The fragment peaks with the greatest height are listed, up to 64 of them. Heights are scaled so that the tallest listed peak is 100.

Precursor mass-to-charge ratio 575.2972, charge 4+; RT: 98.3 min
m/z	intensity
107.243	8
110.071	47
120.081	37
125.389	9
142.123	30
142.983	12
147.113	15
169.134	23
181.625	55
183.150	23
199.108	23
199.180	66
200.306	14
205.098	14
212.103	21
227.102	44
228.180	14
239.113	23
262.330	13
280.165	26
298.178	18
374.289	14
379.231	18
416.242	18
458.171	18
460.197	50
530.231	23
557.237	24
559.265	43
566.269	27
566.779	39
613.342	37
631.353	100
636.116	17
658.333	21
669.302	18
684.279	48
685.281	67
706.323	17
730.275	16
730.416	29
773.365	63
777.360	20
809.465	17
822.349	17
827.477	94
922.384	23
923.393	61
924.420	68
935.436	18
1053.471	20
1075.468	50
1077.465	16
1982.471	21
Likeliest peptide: RGMDVVDMGNPLSVPVGGATLGR - 0.90
Formula: C96H164N30O31S2
Mass error: -1.0 ppm
Explained intensity: 33%
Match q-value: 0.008
Source protein: ATP synthase subunit beta, chloroplastic (atpB, P19366)
Residues: 87-109
Species: Arabidopsis thaliana
Observed mass: 2297.160 Da
Order taken from the database: R1-D4, M8-N10, P11-V14, G17-R23
Annotated peaks: {"631.353": "y7", "827.477": "y9", "773.365": "b7", "1075.468": "b10", "460.197": "b4", "559.265": "b5", "613.342": "y7-H2O", "730.416": "y8", "280.165": "internal-PLS-H2O", "658.333": "b6", "298.178": "internal-PLS", "809.465": "y9-H2O"}

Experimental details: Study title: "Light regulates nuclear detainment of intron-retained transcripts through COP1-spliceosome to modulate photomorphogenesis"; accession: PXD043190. This one is from Arabidopsis thaliana. Recorded for this sample: genotype: DCS2 overexpression (YFP tag); treatment: immunoprecipitation bait DCS2 (YFP tag). The protease here was trypsin. Spectra from Orbitrap Fusion, fragmentation method HCD.